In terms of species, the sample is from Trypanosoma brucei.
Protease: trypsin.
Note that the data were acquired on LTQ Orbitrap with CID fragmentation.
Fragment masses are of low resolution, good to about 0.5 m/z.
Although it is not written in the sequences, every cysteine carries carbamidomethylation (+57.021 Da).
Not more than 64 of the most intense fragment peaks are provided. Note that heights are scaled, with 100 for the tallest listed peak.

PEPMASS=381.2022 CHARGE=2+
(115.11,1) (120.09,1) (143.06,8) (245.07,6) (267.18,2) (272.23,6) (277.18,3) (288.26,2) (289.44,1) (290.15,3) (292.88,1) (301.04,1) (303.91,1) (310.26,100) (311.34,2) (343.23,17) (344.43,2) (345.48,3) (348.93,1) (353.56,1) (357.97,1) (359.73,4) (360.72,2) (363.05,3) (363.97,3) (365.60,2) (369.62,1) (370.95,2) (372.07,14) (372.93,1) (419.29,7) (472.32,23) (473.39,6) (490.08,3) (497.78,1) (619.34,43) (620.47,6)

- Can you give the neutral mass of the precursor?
  It comes to 760.390 Da, via (m/z − 1.00728) × 2.

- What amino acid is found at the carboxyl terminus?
  That is arginine (R).

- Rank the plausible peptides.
  AAFEAPR
Posterior probability: 99%
Other contenders: none

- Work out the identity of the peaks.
  143.06,b2
290.15,b3
310.26,y5++
343.23,y3
372.07,p-H2O++
419.29,b4
472.32,y4
473.39,y4 isotope
619.34,y5
620.47,y5 isotope

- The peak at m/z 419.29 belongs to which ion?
  The annotation at m/z 419.29 is b4, which stands for the first 4 residues (AAFE), charge 1+.

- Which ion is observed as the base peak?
  m/z 310.26 is labelled y5++, which refers to the last 5 residues (FEAPR), charge 2+.

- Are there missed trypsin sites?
  No, none.